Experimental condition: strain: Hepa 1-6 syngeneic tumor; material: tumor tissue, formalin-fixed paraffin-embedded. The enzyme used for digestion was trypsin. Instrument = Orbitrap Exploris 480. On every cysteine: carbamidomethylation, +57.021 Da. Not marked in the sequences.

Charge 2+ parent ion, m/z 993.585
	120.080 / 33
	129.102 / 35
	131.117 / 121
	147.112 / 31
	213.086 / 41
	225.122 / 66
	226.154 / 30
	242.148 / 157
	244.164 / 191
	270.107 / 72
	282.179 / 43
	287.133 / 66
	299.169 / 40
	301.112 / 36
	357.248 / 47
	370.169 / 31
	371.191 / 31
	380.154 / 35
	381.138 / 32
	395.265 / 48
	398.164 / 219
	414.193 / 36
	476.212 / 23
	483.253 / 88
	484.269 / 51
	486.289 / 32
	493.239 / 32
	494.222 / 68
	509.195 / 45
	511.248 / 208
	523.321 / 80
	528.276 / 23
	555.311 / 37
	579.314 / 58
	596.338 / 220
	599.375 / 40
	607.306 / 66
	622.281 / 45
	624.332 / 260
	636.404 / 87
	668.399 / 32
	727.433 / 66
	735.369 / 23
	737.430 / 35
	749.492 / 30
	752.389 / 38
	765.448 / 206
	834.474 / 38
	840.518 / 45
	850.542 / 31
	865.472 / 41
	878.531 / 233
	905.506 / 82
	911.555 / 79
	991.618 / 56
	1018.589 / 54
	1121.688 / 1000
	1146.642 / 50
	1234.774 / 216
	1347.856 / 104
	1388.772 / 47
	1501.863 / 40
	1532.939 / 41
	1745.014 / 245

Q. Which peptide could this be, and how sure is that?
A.
#1 LQPDGQLLPIAIQLELPK, probability 0.99

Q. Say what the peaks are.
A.
ion	m/z
y1	147.112
y2	244.164
y3	357.248
y4	486.289
y5	599.375
y6	727.433
y7	840.518
y8	911.555
y10	1121.688
y11	1234.774
y12	1347.856
y14	1532.939
y16	1745.014
b2	242.148
b5	511.248
b7	752.389
b8	865.472
b11	1146.642
y1-H2O	129.102
y2-H2O	226.154
b2-NH3	225.122
b5-H2O	493.239
b5-NH3	494.222
b6-NH3	622.281
b7-NH3	735.369
a5	483.253
PD internal	213.086
PDG internal	270.107
PIA internal	282.179
GQL internal	299.169
DGQ internal	301.112
QLE internal	371.191
LPIA internal	395.265
QPDG internal	398.164
DGQL internal	414.193
PIAIQ internal	523.321
PDGQLL internal	624.332
PIAIQL internal	636.404